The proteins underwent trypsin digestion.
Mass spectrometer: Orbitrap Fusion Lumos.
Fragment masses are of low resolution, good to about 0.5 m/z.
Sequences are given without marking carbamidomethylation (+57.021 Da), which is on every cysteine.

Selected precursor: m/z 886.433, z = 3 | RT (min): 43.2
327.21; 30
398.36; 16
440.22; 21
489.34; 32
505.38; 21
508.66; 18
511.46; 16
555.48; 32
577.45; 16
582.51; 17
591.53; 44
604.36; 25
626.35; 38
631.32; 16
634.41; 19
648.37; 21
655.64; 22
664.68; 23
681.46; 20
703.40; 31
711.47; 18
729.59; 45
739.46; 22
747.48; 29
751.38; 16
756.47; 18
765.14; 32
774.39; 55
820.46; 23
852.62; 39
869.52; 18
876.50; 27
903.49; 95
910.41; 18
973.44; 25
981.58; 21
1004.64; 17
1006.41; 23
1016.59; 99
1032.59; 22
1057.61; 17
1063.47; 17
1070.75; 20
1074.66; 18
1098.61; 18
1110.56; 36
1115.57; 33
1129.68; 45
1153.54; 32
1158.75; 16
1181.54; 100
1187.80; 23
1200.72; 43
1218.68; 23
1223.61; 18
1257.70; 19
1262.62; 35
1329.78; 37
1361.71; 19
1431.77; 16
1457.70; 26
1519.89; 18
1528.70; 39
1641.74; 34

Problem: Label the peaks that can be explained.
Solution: 489.34 is y4, 604.36 is y5, 703.40 is y6, 903.49 is y8, 1016.59 is y9, 1129.68 is y10, 1200.72 is y11, 1329.78 is y12, 751.38 is b6, 981.58 is b8, 1110.56 is b9, 1181.54 is b10, 591.53 is b10++, 1457.70 is b12, 729.59 is b12++, 1528.70 is b13, 765.14 is b13++, 1641.74 is b14, 1153.54 is a10, 774.39 is y7 or y14++

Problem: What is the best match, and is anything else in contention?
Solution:
1. FFDRNATEEAFEALIEAVDGEKR (confident)

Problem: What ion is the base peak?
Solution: The peak at m/z 1181.54 is assigned to b10, which represents the first 10 residues (FFDRNATEEA), charge 1+.

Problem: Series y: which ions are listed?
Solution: y4, y5, y6, y8, y9, y10, y11 and y12.

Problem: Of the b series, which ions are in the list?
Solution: b6, b8, b9, b10, b12, b13 and b14.